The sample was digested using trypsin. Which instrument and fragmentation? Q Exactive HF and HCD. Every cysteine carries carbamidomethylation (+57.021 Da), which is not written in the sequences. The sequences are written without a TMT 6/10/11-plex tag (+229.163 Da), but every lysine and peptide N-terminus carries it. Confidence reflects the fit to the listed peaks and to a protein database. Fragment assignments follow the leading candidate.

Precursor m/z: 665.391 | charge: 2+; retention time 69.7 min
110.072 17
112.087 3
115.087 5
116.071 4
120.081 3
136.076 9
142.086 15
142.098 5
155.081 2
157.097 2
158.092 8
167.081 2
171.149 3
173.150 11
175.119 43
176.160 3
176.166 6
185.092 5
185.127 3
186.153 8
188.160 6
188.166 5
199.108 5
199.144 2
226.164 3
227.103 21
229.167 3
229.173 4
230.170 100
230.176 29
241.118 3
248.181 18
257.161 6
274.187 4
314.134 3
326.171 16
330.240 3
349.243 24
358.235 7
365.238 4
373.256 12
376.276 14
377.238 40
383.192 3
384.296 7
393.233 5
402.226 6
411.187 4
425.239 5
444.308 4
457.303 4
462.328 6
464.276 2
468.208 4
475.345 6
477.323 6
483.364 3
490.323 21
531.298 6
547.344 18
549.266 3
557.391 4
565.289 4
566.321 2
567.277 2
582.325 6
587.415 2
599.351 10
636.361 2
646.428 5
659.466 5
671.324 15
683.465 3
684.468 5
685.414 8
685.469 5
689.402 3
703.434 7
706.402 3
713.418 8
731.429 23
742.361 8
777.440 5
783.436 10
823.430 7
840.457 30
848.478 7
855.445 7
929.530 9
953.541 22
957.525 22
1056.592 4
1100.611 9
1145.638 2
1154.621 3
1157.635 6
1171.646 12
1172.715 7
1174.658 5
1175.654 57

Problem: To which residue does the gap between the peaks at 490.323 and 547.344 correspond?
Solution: A difference of 57.021 is observed; it matches glycine (G), residue mass 57.021.

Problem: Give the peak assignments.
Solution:
cleaved tag: 230.170
y1: 175.119
b1: 377.238
y8: 840.457
a1: 349.243
b5: 731.429
y9: 953.541
b7: 957.525
b2: 490.323
b3: 547.344
int PEV: 326.171
y3: 373.256
y5: 599.351
y7: 783.436
a7: 929.530
b5-H2O: 713.418
y1-NH3: 158.092
a5: 703.434
y8-NH3: 823.430
a2: 462.328
y5-NH3: 582.325
y2-NH3: 257.161
int PEVV: 425.239
int PSPE: 411.187
y2: 274.187
b8: 1056.592
imm. F: 120.081
imm. R-NH3: 112.087
int SPE: 314.134

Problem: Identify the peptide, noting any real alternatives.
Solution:
1) FIGPSPEVVR (prob. 0.99)

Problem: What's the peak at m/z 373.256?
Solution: m/z 373.256 is identified as y3, representing the last 3 residues (VVR), charge 1+.

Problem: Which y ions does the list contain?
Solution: y1, y2, y3, y5, y7, y8 and y9.

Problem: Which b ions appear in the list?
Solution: b1, b2, b3, b5, b7 and b8.